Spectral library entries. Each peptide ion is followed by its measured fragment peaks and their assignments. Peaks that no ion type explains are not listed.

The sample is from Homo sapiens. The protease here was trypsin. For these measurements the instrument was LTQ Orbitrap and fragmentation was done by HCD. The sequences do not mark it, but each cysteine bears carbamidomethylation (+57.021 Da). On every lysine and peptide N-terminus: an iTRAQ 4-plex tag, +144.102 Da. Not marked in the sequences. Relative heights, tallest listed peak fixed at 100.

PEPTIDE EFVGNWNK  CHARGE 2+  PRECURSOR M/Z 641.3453
120.081	21.93 immonium F
145.108	47.44 whole tag
159.091	8.18 immonium W
246.157	13.43 a1
274.153	24.62 b1
274.189	4.92 y1-NH3
291.215	100.00 y1
388.231	31.45 y2-NH3
405.259	43.90 y2
421.221	55.26 b2
492.295	22.90 a3
520.291	27.43 b3
591.339	31.80 y3
632.339	9.64 parent-H2O++
632.835	30.45 parent-NH3++
691.356	16.34 b5
705.379	12.56 y4
745.370	10.25 y5-NH3
762.402	51.64 y5
861.468	9.05 y6
1008.540	5.25 y7
Estimated confidence: 99%

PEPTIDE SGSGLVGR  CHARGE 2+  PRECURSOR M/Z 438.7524
157.108	6.65 y1-H2O
158.092	48.41 y1-NH3
175.119	57.20 y1
204.146	7.26 a1
215.114	8.64 y2-NH3
232.141	12.26 b1
314.182	4.75 y3-NH3
331.209	8.12 y3
348.201	4.27 a3
358.185	12.31 b3-H2O
376.194	4.31 b3
415.206	27.45 b4-H2O
429.748	21.78 parent-H2O++
433.216	42.82 b4
444.293	7.01 y4
501.314	22.27 y5
518.306	38.94 a5
546.300	47.88 b5
588.346	15.26 y6
627.356	3.82 b6-H2O
645.368	100.00 b6
702.394	9.55 b7
Estimated confidence: 99%

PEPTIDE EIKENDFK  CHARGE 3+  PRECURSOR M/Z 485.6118
120.081	6.07 immonium F
145.108	35.16 whole tag
246.156	7.24 a1
274.152	9.83 b1
291.215	71.55 y1
330.221	45.88 b3++
385.735	5.37 b4-H2O++
394.741	14.14 b4++
402.247	13.26 int KE
438.283	100.00 y2
451.762	24.48 b5++
479.609	25.99 parent-H2O+++
479.941	33.42 parent-NH3+++
500.762	5.96 b6-NH3++
509.276	56.68 b6++
515.332	9.69 int IKE
516.288	5.34 int KEN
534.800	9.42 y6++
553.310	7.99 y3
591.342	10.56 y7++
659.436	14.37 b3
667.355	7.91 y4
796.394	6.85 y5
Estimated confidence: 99%

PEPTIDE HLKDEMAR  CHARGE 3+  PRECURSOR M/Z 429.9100
145.108	31.17 whole tag
158.092	29.87 y1-NH3
175.119	87.52 y1
377.197	36.45 y3
391.746	56.39 b4++
395.257	22.18 b2
447.237	54.28 y6++
456.261	50.26 b5++
488.228	15.08 y4-H2O
495.268	16.26 y7-NH3++
501.319	21.53 int LKD
503.780	100.00 y7++
506.240	89.73 y4
621.267	27.70 y5
630.363	9.50 int LKDE
893.466	11.77 y6
Estimated confidence: 99%